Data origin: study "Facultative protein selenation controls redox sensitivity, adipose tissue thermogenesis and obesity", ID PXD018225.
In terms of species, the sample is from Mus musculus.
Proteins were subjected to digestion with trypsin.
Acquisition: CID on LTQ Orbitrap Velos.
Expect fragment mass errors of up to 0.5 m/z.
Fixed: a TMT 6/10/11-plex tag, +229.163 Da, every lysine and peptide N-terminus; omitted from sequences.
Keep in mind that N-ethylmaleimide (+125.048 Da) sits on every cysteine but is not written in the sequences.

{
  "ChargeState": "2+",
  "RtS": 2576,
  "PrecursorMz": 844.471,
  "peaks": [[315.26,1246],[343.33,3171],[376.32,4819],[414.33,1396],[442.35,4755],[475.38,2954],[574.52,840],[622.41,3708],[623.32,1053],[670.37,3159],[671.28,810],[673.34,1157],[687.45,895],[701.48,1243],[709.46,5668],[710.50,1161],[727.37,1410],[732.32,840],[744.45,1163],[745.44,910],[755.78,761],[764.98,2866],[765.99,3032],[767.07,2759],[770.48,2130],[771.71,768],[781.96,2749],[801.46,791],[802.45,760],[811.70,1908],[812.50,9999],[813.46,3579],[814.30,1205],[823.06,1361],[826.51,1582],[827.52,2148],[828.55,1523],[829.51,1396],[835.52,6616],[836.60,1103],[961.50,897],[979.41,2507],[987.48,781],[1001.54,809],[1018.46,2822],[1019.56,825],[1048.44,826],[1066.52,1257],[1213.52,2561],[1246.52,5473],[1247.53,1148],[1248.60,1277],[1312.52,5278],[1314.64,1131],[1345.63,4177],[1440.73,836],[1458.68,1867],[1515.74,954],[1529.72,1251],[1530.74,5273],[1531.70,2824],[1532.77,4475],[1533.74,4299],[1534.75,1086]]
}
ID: LVCGDHSFVK
Probability correct: 99%
Next best: none
Mods: only the fixed ones; Monoisotopic mass: 1686.9169 Da; Share of listed intensity explained: 49%; Backbone bonds with an ion: 8 of 9; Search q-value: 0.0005; Observed mass: 1686.927 Da
What each peak is:
m/z 376.32: y1
m/z 475.38: y2
m/z 622.41: y3
m/z 709.46: y4
m/z 1018.46: y7
m/z 1246.52: y8
m/z 1345.63: y9
m/z 673.34: y9^2
m/z 343.33: b1
m/z 442.35: b2
m/z 670.37: b3
m/z 727.37: b4
m/z 979.41: b6
m/z 1066.52: b7
m/z 1213.52: b8
m/z 1312.52: b9
m/z 1001.54: y7-NH3
m/z 1048.44: b7-H2O
m/z 315.26: a1
m/z 414.33: a2
m/z 961.50: y6 or b6-H2O
m/z 835.52: p-H2O^2
m/z 623.32: y3 isotope
m/z 671.28: b3 isotope
m/z 710.50: y4 isotope
m/z 1019.56: y7 isotope
m/z 1247.53: y8 isotope